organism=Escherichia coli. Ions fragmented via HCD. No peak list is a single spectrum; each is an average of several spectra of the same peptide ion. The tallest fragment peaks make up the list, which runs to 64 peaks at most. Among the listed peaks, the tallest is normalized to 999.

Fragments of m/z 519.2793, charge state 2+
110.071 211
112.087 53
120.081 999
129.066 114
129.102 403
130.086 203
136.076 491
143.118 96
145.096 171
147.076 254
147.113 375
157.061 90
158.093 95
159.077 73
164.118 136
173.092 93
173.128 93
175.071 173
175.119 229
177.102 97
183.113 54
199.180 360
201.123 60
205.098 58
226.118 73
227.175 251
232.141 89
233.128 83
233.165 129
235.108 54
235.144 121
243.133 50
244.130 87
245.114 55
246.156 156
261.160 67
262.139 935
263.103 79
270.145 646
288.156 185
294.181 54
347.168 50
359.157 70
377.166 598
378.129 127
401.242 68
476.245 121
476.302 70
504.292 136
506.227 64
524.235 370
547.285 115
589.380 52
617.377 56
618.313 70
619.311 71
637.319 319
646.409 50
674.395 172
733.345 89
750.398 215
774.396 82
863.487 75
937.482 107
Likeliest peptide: SSLLLFN[Deamidated]DK
Match confidence: very strong
Close rivals: none
Molecular formula: C47H76N10O16
Calculated monoisotopic mass: 1036.5441 Da
Bonds covered: 7 of 8
Taxon: Escherichia coli
Labelled peaks:
120.081: F immonium
129.102: y1-H2O
130.086: y1-NH3
147.076: a2
147.113: y1
157.061: b2-H2O
173.128: internal SL-CO
175.071: b2
183.113: internal SL-H2O
199.180: internal LL-CO
201.123: internal SL
227.175: internal LL
233.165: internal LF-CO
235.108: internal FN[Deamidated]-CO
244.130: y2-H2O
245.114: y2-NH3
261.160: internal LF
262.139: y2
263.103: internal FN[Deamidated]
270.145: b3-H2O
288.156: b3
359.157: y3-H2O
377.166: y3
378.129: internal FN[Deamidated]D
401.242: b4
506.227: y4-H2O
524.235: y4
619.311: y5-H2O
637.319: y5
750.398: y6
863.487: y7